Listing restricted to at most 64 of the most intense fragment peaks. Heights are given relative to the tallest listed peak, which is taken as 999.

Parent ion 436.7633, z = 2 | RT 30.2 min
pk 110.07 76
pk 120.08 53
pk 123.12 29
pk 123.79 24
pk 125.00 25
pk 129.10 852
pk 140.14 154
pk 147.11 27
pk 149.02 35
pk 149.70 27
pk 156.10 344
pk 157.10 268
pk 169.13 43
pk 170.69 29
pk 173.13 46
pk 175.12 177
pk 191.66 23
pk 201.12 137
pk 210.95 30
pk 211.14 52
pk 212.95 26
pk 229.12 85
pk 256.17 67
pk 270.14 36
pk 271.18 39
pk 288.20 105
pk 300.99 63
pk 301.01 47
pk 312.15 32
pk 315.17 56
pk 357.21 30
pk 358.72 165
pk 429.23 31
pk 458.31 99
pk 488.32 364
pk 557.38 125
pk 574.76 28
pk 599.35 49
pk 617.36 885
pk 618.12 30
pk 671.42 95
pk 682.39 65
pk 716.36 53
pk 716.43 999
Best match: GVVEK(+72.02)LR
Probability correct: 0.75
Close rivals: none found
Measured neutral mass: 871.512 Da
Peak identities: 716.43 -> y5, 617.36 -> y4, 129.10 -> a2, 488.32 -> y3, 157.10 -> b2, 175.12 -> y1, 358.72 -> y5(2+), 201.12 -> int. VE-CO, 288.20 -> y2, 229.12 -> int. VE, 256.17 -> b3, 599.35 -> y4-H2O, 271.18 -> y2-NH3, 429.23 -> int. VEK(+72.02)

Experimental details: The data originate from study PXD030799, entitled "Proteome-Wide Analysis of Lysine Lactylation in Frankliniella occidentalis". Species sampled: Frankliniella sp. BIOUG14947-G11. Whole thrips ground in liquid nitrogen, urea lysis, TCA precipitation, trypsin digestion, anti-L-lactyllysine antibody immunoaffinity enrichment; nanoLC reversed-phase C18, 60 min gradient, Orbitrap data-dependent MS/MS (HCD). Experimental condition: material: whole insect; extract: anti-lactyllysine immunoaffinity enrichment. Protease used: trypsin. For these measurements the instrument was Q Exactive HF and fragmentation was done by HCD.